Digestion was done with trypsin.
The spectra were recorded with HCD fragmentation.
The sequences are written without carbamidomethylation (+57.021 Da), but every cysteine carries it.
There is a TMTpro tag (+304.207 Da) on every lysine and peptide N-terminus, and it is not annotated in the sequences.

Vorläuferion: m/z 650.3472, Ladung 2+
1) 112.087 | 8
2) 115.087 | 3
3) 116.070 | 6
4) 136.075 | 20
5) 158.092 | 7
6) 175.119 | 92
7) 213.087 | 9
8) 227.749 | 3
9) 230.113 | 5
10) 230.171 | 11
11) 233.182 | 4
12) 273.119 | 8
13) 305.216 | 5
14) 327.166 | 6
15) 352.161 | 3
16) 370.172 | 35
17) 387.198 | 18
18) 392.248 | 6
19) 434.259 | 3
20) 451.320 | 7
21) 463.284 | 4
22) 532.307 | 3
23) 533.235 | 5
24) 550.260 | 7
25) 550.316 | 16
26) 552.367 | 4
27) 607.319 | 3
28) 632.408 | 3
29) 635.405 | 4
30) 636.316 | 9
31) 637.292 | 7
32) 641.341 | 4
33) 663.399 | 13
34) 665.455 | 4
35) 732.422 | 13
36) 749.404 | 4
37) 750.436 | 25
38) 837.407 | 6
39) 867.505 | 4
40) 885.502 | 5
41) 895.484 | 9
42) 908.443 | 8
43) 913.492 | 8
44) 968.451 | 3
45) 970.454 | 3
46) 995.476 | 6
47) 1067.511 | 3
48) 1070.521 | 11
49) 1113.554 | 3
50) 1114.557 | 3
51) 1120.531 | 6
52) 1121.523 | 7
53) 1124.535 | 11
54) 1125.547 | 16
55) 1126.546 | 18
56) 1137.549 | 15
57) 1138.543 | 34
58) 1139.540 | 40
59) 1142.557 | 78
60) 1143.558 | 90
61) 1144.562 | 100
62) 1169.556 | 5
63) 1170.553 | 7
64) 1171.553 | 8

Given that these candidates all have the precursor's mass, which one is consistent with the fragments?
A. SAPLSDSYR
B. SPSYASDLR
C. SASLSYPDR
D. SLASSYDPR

SASLSYPDR (C).

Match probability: 99%
Peak assignments: 112.087 is Imm-R-NH3, 136.075 is Imm-Y, 158.092 is y1-NH3+, 175.119 is y1+, 273.119 is y2-NH3+, 305.216 is whole tag, 370.172 is y3-NH3+, 387.198 is y3+, 392.248 is b1+, 463.284 is b2+, 532.307 is b3-H2O+, 533.235 is y4-NH3+, 550.260 is y4+, 550.316 is b3+, 635.405 is a4+, 637.292 is y5+, 641.341 is p-H2O++, 663.399 is b4+, 732.422 is b5-H2O+, 750.436 is b5+, 837.407 is y7+, 885.502 is a6+, 895.484 is b6-H2O+, 908.443 is y8+, 913.492 is b6+